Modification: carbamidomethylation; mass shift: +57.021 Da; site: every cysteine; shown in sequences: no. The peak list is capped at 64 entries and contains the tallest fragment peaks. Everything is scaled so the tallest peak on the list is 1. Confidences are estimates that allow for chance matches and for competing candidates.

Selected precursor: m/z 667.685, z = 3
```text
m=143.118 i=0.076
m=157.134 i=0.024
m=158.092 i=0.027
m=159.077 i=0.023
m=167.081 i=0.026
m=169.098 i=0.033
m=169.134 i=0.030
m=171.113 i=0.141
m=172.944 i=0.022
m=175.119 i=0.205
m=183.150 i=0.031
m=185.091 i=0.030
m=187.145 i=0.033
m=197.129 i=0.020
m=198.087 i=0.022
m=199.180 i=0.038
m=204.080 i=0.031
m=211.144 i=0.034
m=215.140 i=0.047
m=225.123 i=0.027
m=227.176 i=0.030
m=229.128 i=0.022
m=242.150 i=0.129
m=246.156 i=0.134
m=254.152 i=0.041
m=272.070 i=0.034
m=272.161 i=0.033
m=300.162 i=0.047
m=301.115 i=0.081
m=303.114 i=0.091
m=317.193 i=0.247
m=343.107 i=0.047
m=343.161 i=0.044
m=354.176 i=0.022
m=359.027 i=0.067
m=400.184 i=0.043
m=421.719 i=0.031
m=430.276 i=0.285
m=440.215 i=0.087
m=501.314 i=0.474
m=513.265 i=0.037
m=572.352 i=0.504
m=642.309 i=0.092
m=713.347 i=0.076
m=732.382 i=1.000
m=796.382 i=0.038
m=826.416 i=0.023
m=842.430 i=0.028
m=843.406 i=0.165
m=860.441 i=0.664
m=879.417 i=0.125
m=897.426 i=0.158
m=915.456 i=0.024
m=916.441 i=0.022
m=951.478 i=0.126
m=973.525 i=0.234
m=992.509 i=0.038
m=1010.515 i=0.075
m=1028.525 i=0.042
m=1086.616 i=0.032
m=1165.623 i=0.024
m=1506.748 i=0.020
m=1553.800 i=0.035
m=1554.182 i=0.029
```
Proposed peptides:
  LGGDAVEATTLLQCAALAAR - confident
Mods: only the fixed ones | Elemental formula: C84H145N25O29S | Observed mass: 2000.033 Da | Residues whose order the peaks leave open: L1-G2, G3-D4, A5-V6
Peak identities:
a2: 143.118
y1-NH3: 158.092
b2: 171.113
y1: 175.119
int. TL-CO: 187.145
int. TL-H2O: 197.129
int. LL-CO: 199.180
int. TL: 215.140
int. LL: 227.176
y2-NH3: 229.128
int. LQ: 242.150
y2: 246.156
int. GGDA: 301.115
int. CAA: 303.114
y3: 317.193
b4: 343.161
y4: 430.276
y5: 501.314
b6: 513.265
y6: 572.352
b7: 642.309
b8: 713.347
y7: 732.382
b9-H2O: 796.382
y8: 860.441
b10-H2O: 897.426
y9: 973.525
b11-H2O: 1010.515
b11: 1028.525
y10: 1086.616

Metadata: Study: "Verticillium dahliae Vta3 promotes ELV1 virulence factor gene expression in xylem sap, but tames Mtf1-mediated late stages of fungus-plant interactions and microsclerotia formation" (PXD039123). Source organism: Verticillium dahliae JR2. Recorded for this sample: strain: JR2; material: mycelium; medium: potato dextrose medium; time: 5 days growth; extract: GFP-Trap pull-down eluate. Digestion was done with trypsin. Recorded on Q Exactive HF. The peak lists were processed by MaxQuant, which moves fragments of known charge to their 1+ m/z.